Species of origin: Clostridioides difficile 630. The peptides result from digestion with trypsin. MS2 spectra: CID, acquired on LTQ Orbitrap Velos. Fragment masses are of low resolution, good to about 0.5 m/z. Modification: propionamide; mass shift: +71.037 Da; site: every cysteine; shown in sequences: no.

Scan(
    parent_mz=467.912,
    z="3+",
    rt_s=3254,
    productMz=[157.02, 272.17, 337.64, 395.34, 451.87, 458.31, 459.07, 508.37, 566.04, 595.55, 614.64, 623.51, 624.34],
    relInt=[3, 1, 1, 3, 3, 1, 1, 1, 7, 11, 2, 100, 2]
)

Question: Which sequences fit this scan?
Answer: GVDDLIDEKELR, 99%

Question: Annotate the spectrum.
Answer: [(623.51, "y10 2+"), (595.55, "b6-H2O"), (566.04, "y9 2+"), (451.87, "y7 2+"), (395.34, "y6 2+")]

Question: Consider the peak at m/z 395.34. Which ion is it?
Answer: Peak at m/z 395.34, assigned y6 2+: the last 6 residues (DEKELR), charge 2+.

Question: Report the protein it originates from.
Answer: Tyrosine--tRNA ligase (tyrS, Q18C40), residues 14 to 25.

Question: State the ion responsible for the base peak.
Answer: m/z 623.51 is identified as y10 2+, representing the last 10 residues (DDLIDEKELR), charge 2+.

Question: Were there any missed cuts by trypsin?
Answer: The sequence shows 1: after K9.